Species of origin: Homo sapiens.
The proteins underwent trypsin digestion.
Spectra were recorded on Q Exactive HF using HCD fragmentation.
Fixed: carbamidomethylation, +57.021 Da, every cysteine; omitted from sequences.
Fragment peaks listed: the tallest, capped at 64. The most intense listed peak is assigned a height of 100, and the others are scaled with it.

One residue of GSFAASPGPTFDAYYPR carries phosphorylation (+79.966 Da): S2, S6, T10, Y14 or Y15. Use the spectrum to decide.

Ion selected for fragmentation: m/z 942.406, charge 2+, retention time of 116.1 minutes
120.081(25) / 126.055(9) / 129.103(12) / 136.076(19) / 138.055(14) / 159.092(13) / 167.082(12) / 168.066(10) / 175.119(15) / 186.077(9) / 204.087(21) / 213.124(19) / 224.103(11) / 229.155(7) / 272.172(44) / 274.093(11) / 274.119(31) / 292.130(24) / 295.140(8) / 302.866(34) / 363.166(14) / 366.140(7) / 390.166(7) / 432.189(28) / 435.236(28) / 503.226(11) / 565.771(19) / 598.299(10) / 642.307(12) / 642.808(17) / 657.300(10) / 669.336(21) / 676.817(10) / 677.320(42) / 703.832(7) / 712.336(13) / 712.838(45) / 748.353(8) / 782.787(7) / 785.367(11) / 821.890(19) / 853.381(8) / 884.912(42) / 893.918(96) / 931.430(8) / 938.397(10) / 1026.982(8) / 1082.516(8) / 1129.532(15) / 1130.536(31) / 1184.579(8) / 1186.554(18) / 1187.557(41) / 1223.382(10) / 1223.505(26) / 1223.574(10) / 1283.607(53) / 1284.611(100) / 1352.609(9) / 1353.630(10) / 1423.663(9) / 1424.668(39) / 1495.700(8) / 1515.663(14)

Supporting ion data: b3 at 292.130 and b4 at 363.166. Fit: S6, not S2. Looking at y9 at 1129.532, y10 at 1186.554 and y11 at 1283.607, the match is with S6, not with T10. Compatible with y5 at 669.336, y10 at 1186.554 and y11 at 1283.607: S6. Not compatible: Y14. The modification is assigned to S6: GSFAAS(ph)PGPTFDAYYPR.

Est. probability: 99%
What each peak is: y1 = 175.12 | y2 = 272.17 | y3 = 435.24 | y4 = 598.30 | y5 = 669.34 | y7 = 931.43 | y9 = 1129.53 | y10 = 1186.55 | y11 = 1283.61 | y11^2 = 642.31 | b3 = 292.13 | b4 = 363.17 | y12-H3PO4^2 = 676.82 | y13-H3PO4 = 1423.66 | y13-H3PO4^2 = 712.34 | b3-H2O = 274.12 | b6-H3PO4 = 503.23 | b8-H3PO4 = 657.30 | imm(F) = 120.08 | imm(Y) = 136.08 | y11^2 iso1 = 642.81